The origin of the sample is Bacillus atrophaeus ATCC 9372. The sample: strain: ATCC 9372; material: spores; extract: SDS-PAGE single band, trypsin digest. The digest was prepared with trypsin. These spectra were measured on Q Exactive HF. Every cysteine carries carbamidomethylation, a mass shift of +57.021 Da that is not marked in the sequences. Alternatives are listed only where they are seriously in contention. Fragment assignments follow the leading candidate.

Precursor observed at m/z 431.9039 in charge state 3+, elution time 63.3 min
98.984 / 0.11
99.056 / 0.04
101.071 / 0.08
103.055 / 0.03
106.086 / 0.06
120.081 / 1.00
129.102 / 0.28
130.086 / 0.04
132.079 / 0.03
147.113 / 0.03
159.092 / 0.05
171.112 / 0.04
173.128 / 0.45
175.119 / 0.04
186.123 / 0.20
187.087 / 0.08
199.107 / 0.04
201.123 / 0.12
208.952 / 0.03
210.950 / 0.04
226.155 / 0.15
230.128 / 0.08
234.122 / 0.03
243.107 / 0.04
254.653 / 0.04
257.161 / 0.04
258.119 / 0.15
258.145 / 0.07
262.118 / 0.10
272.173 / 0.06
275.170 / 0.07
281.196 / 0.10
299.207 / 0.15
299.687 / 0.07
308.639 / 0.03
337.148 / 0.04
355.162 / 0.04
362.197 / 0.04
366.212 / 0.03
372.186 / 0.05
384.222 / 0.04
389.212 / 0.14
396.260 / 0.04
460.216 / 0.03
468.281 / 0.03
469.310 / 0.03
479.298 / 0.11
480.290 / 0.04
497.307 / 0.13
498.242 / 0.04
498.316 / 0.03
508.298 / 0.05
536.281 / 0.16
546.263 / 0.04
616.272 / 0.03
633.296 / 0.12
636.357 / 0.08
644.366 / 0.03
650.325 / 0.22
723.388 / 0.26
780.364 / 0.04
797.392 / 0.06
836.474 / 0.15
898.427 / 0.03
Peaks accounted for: 120.08 Imm-F; 129.10 y1-H2O; 650.33 y5; 186.12 b2; 536.28 y4; 299.21 b3; 389.21 y3; 497.31 b5; 633.30 y5-NH3; 479.30 b5-H2O; 262.12 FN internal; 281.20 b3-H2O; 101.07 Imm-Q; 258.15 y2-NH3; 275.17 y2; 797.39 y6; 372.19 y3-NH3; 243.11 NQ internal; 780.36 y6-NH3; 171.11 PT-CO internal; 130.09 y1-NH3; 199.11 PT internal; 257.16 y2-H2O; 396.26 b4; 147.11 y1; 469.31 a5; 234.12 FN-CO internal; 460.22 PTFN internal
First choice: GKIPTFNFNQK (confidence 99%)
Modified residues: none
Share of listed intensity explained: 56%
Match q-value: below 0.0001
Species: Bacillus atrophaeus
Order not fixed by the main ion series: G1-K2